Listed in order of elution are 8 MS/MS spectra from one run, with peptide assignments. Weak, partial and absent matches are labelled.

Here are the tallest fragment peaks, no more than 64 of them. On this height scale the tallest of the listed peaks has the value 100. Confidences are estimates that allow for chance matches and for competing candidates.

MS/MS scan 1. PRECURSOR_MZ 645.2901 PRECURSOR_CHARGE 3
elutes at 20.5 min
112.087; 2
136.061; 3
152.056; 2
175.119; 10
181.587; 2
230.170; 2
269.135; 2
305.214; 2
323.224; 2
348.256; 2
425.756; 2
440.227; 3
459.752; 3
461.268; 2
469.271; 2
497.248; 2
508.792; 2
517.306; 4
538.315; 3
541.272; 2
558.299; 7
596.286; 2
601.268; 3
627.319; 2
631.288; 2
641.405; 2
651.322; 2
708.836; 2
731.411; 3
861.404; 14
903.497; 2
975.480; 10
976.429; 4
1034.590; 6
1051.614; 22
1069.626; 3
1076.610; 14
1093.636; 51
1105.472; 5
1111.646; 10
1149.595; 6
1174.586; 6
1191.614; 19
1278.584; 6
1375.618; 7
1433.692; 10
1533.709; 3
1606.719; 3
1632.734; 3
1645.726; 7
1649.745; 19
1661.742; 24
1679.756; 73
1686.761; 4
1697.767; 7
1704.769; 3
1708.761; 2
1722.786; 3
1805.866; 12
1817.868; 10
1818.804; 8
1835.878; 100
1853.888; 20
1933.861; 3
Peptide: [TMTpro]-S[Phospho]SGGREDSESPGTQR (confidence 55%) or [TMTpro]-SS[Phospho]GGREDSESPGTQR (confidence 45%)
These differ only in where the modification sits.
Explained peaks (top candidate): {"175.12": "y1 +R", "558.30": "y5", "861.40": "y8 +SES", "976.43": "y9 +D", "1105.47": "y10 +E", "631.29": "y11 2+ +R", "1375.62": "y13 +GG", "541.27": "y5-NH3", "627.32": "y6-H2O", "461.27": "b2-H3PO4", "731.41": "b5-H3PO4", "975.48": "b7-H3PO4", "596.29": "b9-H3PO4 2+", "1278.58": "b10-H3PO4", "1533.71": "b13-H3PO4", "1933.86": "prec", "112.09": "R-NH3 immonium", "305.21": "intact tag"}

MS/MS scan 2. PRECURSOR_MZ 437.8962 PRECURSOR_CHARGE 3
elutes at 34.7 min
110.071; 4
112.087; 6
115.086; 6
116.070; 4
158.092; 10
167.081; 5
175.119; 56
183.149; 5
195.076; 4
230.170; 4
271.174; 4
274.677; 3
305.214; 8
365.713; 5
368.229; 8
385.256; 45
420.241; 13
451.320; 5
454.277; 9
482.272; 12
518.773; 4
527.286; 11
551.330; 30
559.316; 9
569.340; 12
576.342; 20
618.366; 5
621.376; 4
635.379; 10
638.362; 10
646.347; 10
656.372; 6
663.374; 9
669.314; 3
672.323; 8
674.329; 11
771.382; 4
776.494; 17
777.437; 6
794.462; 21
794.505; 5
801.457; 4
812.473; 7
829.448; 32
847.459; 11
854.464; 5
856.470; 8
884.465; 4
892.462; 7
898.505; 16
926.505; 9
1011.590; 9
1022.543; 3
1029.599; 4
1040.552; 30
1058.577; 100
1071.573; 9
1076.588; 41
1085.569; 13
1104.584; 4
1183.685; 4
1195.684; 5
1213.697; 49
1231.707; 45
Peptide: [TMTpro]-DRSPS[Phospho]PLR (confidence 99%)
Order taken from the database: P4-S5, P6-L7
Explained peaks: {"175.12": "y1 +R", "385.26": "y3 +PL", "420.24": "b1 +[TMTpro]-D", "576.34": "b2 +R", "663.37": "b3 +S", "158.09": "y1-NH3", "271.17": "y2-NH3", "368.23": "y3-NH3", "454.28": "y4-H3PO4", "551.33": "y5-H3PO4", "638.36": "y6-H3PO4", "794.46": "y7-H3PO4", "559.32": "b2-NH3", "646.35": "b3-NH3", "829.45": "b5-H3PO4", "926.51": "b6-H3PO4", "635.38": "a3", "112.09": "R-NH3 immonium", "305.21": "intact tag"}

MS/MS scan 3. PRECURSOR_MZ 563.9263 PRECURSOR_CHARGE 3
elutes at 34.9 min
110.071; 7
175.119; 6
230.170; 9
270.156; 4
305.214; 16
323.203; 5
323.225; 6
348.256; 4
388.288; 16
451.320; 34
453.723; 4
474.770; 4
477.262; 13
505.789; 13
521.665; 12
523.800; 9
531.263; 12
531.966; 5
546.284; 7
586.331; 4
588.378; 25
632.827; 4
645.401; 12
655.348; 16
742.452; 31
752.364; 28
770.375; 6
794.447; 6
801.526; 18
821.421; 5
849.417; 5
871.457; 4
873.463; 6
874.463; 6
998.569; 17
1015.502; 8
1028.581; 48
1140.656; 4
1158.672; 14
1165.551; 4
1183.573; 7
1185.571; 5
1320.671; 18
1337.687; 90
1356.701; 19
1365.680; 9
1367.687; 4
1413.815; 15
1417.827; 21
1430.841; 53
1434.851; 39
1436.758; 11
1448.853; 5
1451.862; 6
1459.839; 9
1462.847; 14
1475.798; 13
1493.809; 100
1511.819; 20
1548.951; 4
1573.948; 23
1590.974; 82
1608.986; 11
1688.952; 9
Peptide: [TMTpro]-GDS[Phospho]HS[Phospho]PGHK[TMTpro] (confidence 90%)
Order taken from the database: G1-D2, S3-S5
Explained peaks: {"451.32": "y1 +K[TMTpro]", "588.38": "y2 +H", "645.40": "y3 +G", "323.20": "y3 2+", "742.45": "y4 +P", "477.26": "b2 +[TMTpro]-GD", "474.77": "y6-H3PO4 2+", "546.28": "b3-H3PO4", "531.26": "prec-H3PO4 3+", "110.07": "H immonium", "305.21": "intact tag"}

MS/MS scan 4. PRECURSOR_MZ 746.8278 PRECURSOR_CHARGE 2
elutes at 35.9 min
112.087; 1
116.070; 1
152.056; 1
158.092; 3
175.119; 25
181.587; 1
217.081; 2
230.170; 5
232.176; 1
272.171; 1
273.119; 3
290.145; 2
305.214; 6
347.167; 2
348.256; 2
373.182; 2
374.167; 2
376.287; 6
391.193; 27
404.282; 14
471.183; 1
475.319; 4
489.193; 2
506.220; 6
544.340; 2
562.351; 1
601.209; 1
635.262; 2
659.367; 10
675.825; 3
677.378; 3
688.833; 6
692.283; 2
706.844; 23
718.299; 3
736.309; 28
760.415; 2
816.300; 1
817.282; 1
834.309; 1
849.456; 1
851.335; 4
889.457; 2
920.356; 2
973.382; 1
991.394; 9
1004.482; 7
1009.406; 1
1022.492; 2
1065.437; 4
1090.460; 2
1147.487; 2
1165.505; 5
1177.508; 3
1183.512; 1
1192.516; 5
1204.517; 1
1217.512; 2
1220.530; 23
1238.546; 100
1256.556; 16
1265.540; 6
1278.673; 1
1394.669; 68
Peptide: [TMTpro]-VAS[Phospho]DTEDTDR (confidence 98%)
Order taken from the database: none
Explained peaks: {"175.12": "y1 +R", "290.15": "y2 +D", "391.19": "y3 +T", "506.22": "y4 +D", "635.26": "y5 +E", "736.31": "y6 +T", "851.34": "y7 +D", "404.28": "b1 +[TMTpro]-V", "475.32": "b2 +A", "158.09": "y1-NH3", "273.12": "y2-NH3", "373.18": "y3-H2O", "374.17": "y3-NH3", "489.19": "y4-NH3", "718.30": "y6-H2O", "834.31": "y7-NH3", "920.36": "y8-H3PO4", "991.39": "y9-H3PO4", "544.34": "b3-H3PO4", "659.37": "b4-H3PO4", "760.42": "b5-H3PO4", "889.46": "b6-H3PO4", "1004.48": "b7-H3PO4", "376.29": "a1", "112.09": "R-NH3 immonium", "305.21": "intact tag"}

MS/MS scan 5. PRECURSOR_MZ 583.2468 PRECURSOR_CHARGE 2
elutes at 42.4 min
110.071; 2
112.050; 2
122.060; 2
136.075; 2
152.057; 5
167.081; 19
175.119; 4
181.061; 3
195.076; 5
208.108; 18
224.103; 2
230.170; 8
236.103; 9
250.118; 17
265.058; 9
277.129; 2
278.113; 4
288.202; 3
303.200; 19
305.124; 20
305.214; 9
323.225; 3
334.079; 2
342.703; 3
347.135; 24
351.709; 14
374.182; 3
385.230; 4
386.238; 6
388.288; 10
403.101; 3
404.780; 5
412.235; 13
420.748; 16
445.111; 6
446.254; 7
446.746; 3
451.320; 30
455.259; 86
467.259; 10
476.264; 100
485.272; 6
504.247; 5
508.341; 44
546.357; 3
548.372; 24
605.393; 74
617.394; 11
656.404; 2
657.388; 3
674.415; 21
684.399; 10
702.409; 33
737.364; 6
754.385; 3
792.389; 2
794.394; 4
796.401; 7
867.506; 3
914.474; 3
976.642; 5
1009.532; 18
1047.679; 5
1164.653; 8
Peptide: [Acetyl]-SS[Phospho]PS[Phospho]PGK[TMTpro] (confidence 85%) or [Acetyl]-S[Phospho]SPS[Phospho]PGK[TMTpro] (confidence 10%)
These differ only in where the modification sits.
Order taken from the database: S1-S4
Explained peaks (top candidate): {"451.32": "y1 +K[TMTpro]", "508.34": "y2 +G", "605.39": "y3 +P", "674.42": "y4-H3PO4", "754.39": "y4-H2O", "386.24": "y5-H3PO4 2+", "305.21": "intact tag"}

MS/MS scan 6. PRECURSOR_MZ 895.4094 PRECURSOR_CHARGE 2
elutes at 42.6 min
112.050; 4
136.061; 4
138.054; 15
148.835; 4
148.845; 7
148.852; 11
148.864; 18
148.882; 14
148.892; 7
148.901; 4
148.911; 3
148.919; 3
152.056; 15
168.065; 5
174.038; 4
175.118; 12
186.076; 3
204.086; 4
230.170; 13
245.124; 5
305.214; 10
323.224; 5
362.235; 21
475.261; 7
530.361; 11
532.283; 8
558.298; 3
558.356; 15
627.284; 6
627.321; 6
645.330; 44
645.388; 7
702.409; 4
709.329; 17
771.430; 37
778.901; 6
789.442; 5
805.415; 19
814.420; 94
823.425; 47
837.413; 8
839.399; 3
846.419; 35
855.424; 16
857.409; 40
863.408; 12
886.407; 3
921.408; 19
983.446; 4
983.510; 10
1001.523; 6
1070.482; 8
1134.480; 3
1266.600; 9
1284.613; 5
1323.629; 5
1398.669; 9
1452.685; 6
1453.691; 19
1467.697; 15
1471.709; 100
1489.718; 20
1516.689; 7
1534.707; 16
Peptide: [TMTpro]-GPVSGS[Phospho]PDSM[Oxidation]NVSR (confidence 99%)
Order taken from the database: P2-V3, P7-D8, S9-M10, N11-S13
Explained peaks: {"175.12": "y1 +R", "475.26": "y4 +NVS", "709.33": "y6 +SM[Oxidation]", "921.41": "y8 +PD", "362.24": "b1 +[TMTpro]-G", "558.36": "b3 +PV", "645.39": "b4 +S", "702.41": "b5 +G", "245.12": "y2-NH3", "558.30": "y5-CH4SO", "645.33": "y6-CH4SO", "857.41": "y8-CH4SO", "1134.48": "y11-H3PO4", "771.43": "b6-H3PO4", "983.51": "b8-H3PO4", "530.36": "a3", "846.42": "prec-H3PO4 2+", "863.41": "prec-CH4SO 2+", "886.41": "prec-H2O 2+", "305.21": "intact tag"}

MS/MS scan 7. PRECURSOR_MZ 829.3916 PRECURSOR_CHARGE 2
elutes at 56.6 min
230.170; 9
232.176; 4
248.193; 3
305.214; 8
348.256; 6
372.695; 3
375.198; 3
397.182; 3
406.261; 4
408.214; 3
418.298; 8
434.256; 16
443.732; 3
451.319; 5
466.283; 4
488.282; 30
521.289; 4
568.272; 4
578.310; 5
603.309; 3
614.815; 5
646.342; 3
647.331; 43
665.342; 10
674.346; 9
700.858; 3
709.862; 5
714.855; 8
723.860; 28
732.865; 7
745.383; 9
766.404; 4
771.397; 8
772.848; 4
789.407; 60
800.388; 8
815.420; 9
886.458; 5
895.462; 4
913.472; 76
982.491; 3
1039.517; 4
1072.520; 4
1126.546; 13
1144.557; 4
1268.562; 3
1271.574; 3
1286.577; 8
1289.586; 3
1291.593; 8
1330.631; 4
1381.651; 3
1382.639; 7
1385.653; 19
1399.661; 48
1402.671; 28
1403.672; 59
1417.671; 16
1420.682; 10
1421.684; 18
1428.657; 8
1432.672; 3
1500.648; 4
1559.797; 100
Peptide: [TMTpro]-ESGS[Phospho]PAAADRAEL (confidence 99%)
Order taken from the database: P5-A6, R10-L13
Explained peaks: {"488.28": "y4", "603.31": "y5 +D", "674.35": "y6 +A", "745.38": "y7 +A", "913.47": "y9 +PA", "434.26": "b1 +[TMTpro]-E", "521.29": "b2 +S", "578.31": "b3 +G", "895.46": "y9-H2O", "982.49": "y10-H3PO4", "1039.52": "y11-H3PO4", "1126.55": "y12-H3PO4", "647.33": "b4-H3PO4", "815.42": "b6-H3PO4", "886.46": "b7-H3PO4", "1072.52": "b9-H3PO4", "614.82": "b10-H3PO4 2+", "714.86": "b12-H3PO4 2+", "406.26": "a1", "305.21": "intact tag"}

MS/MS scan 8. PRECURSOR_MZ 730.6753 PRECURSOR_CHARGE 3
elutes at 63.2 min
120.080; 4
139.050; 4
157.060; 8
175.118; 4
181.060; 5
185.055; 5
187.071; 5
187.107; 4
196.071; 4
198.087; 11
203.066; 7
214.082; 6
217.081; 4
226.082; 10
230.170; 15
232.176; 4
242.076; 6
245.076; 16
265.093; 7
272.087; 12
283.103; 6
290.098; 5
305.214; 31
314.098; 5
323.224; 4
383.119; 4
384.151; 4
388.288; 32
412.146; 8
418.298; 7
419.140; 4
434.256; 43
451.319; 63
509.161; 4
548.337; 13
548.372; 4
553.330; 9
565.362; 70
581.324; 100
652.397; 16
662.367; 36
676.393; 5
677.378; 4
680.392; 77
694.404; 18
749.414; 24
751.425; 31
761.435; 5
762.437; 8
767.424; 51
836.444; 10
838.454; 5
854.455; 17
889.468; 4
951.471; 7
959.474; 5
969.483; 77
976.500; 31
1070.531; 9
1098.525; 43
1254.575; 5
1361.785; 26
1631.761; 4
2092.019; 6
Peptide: [TMTpro]-EFVSSDESS[Phospho]SGENK[TMTpro] (confidence 65%) or [TMTpro]-EFVSSDES[Phospho]SSGENK[TMTpro] (confidence 30%)
These differ only in where the modification sits.
Explained peaks (top candidate): {"451.32": "y1 +K[TMTpro]", "565.36": "y2 +N", "694.40": "y3 +E", "751.43": "y4 +G", "838.45": "y5 +S", "434.26": "b1 +[TMTpro]-E", "581.32": "b2 +F", "680.39": "b3 +V", "767.42": "b4 +S", "854.46": "b5 +S", "969.48": "b6 +D", "1098.53": "b7 +E", "548.34": "y2-NH3", "676.39": "y3-H2O", "677.38": "y3-NH3", "749.41": "b4-H2O", "836.44": "b5-H2O", "951.47": "b6-H2O", "1254.58": "b9-H3PO4", "553.33": "a2", "652.40": "a3", "1070.53": "a7", "185.06": "internal SD-H2O", "187.07": "internal GE", "187.11": "internal VS", "203.07": "internal SD", "217.08": "internal ES", "245.08": "internal DE", "272.09": "internal SSD-H2O", "290.10": "internal SSD", "419.14": "internal SSDE", "120.08": "F immonium", "305.21": "intact tag"}

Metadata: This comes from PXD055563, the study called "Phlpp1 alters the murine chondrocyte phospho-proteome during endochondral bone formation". This sample is of Mus musculus origin. The sample: material: chondrocytes; extract: phosphopeptide enriched (Fe-NTA); fraction: 11. Digestion protease: trypsin. The instrument used was Orbitrap Fusion Lumos.